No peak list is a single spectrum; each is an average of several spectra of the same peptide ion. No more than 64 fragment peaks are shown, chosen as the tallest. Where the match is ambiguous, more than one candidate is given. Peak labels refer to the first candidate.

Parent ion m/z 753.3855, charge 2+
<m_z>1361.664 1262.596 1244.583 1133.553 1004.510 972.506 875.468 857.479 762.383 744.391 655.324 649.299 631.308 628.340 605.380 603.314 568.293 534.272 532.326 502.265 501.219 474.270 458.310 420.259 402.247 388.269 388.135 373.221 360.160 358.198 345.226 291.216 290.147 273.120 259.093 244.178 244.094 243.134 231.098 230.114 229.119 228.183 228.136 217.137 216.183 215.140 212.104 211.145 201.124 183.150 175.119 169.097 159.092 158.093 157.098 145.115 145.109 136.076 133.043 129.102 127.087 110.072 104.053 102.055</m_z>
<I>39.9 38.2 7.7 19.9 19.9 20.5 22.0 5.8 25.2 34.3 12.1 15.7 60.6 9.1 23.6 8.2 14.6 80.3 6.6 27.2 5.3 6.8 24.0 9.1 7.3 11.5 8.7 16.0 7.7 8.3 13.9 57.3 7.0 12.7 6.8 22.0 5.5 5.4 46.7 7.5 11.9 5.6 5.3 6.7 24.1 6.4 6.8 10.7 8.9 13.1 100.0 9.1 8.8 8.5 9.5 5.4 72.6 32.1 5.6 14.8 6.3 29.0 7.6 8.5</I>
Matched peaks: y(1) (175.119) | y(4) (534.272) | cleaved tag (145.109) | b(4) (631.308) | EE-CO internal (231.098) | y(10) (1262.596) | b(5) (744.391) | b(3) (502.265) | y(6) (762.383) | a(1) (216.183) | y(7) (875.468) | b(1) (244.178) | b(7) (972.506) | y(8) (1004.510) | y(9) (1133.553) | b(2) (373.221) | y(5) (649.299) | a(2) (345.226) | y(2)-NH3 (273.120) | ID internal (229.119) | ID-CO internal (201.124) | EEE internal (388.135) | y(1)-NH3 (158.093) | imm. E (102.055) | a(4) (603.314) | y(10)-H2O (1244.583) | IDM internal (360.160) | imm. M (104.053) | y(2) (290.147) | EE internal (259.093) | a(3) (474.270) | EI-CO internal (215.140) | b(6) (857.479) | EI internal (243.134) | EEEI internal (501.219)
Likeliest peptide: [+144.1021]-VEEEIIDMIDR 0.99
Mods: an iTRAQ 4-plex tag on the N-terminus
Molecular formula: C61[13C]3H108N15[15N]O23S
Order not shown by the fragments: M8-I9

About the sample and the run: The material is from Plasmodium falciparum. The data were collected using HCD fragmentation.